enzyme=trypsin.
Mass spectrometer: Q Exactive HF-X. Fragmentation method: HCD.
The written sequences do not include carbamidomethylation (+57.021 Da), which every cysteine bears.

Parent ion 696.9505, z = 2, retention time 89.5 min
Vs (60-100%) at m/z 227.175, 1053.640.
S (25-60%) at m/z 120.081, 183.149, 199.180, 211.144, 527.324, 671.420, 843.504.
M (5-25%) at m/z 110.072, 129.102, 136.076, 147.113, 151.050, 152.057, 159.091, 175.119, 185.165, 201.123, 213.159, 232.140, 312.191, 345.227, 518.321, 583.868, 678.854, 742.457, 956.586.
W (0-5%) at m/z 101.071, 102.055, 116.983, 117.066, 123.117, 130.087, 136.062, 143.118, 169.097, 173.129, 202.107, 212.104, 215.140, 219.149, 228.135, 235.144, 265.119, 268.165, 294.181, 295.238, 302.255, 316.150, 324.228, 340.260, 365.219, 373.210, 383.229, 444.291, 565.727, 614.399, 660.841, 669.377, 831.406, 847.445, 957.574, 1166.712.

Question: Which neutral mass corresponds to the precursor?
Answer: The m/z less the proton mass (1.00728), all multiplied by 2, is 1391.886 Da.

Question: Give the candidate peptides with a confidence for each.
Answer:
- LLIPLTAGGLVIGR	almost certain

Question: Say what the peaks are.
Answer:
175.12	y1
183.15	internal IP-CO
185.17	internal LV-CO
199.18	a2
211.14	internal IP
213.16	internal LV
215.14	internal LT
227.18	b2
228.14	internal GGL
232.14	y2
294.18	internal PLT-H2O
312.19	internal PLT
324.23	internal LIP
340.26	b3
345.23	y3
383.23	internal PLTA
444.29	y4
518.32	y11-H2O++
527.32	y11++
583.87	y12++
614.40	y6
671.42	y7
742.46	y8
843.50	y9
956.59	y10
1053.64	y11